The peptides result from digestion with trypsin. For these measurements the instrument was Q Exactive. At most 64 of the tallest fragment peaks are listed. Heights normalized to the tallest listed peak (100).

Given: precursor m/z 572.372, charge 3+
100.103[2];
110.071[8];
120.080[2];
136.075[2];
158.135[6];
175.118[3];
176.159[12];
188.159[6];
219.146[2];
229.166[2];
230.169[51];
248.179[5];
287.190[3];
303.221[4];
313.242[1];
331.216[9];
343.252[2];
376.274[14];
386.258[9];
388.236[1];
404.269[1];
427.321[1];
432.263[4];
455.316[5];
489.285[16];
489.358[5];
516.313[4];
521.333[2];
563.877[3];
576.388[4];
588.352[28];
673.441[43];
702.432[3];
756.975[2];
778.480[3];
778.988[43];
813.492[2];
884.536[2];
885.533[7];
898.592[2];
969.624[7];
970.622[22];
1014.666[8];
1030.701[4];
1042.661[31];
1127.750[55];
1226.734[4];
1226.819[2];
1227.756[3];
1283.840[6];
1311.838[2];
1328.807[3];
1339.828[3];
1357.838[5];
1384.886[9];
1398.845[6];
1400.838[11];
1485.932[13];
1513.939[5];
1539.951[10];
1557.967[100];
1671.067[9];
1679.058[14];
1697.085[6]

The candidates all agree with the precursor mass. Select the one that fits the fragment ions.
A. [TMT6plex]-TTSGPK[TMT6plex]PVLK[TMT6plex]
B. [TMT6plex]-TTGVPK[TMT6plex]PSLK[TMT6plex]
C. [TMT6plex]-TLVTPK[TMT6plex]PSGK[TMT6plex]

Answer: B

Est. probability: 99%
Labelled peaks:
- 230.169: cleaved tag
- 303.221: a1
- 331.216: b1
- 376.274: y1
- 404.269: a2
- 432.263: b2
- 489.285: b3
- 489.358: y2
- 576.388: y3
- 588.352: b4
- 673.441: y4
- 1014.666: a6
- 1030.701: y5
- 1042.661: b6
- 1127.750: y6
- 1226.734: b8
- 1226.819: y7
- 1283.840: y8
- 1311.838: a9
- 1339.828: b9
- 1384.886: y9